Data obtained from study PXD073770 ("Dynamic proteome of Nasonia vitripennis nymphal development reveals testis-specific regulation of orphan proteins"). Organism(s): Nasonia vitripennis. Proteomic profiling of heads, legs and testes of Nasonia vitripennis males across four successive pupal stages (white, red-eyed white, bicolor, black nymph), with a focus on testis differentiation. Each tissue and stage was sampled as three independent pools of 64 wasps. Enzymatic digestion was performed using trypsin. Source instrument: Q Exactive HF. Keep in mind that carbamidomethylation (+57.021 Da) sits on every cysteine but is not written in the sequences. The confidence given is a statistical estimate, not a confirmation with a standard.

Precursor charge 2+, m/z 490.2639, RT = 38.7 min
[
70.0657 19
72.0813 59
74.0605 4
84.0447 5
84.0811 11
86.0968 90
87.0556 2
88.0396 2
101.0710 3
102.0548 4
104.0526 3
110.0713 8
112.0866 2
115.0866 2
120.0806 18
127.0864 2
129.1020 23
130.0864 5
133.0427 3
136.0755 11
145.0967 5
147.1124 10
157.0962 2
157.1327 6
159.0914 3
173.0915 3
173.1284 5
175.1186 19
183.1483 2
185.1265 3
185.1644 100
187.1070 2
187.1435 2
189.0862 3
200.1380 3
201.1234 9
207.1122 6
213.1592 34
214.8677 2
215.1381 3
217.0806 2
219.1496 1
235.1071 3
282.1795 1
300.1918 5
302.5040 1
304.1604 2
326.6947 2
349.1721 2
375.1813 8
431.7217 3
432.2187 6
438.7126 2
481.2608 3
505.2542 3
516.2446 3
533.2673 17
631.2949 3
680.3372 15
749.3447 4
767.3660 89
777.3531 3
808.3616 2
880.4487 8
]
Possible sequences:
- VLSFTQER | near certain
PTMs: none
Theoretical neutral mass: 978.5134 Da
Precursor error: -0.2 ppm
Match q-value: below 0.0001
Observed mass: 978.513 Da
Fragment matches: 185.16 = a2 | 86.10 = Imm-L/I | 767.37 = y6 | 72.08 = Imm-V | 213.16 = b2 | 175.12 = y1 | 120.08 = Imm-F | 533.27 = y4 | 680.34 = y5 | 201.12 = LS internal | 880.45 = y7 | 375.18 = y6-18^2 | 432.22 = y3 | 207.11 = SF-28 internal | 300.19 = b3 | 84.04 = Imm-E-18 | 173.13 = LS-28 internal | 74.06 = Imm-T | 102.05 = Imm-E | 431.72 = y7-18^2 | 101.07 = Imm-Q | 235.11 = SF internal | 516.24 = y4-17 | 481.26 = precursor-18^2 | 304.16 = y2 | 112.09 = Imm-R-17 | 282.18 = b3-18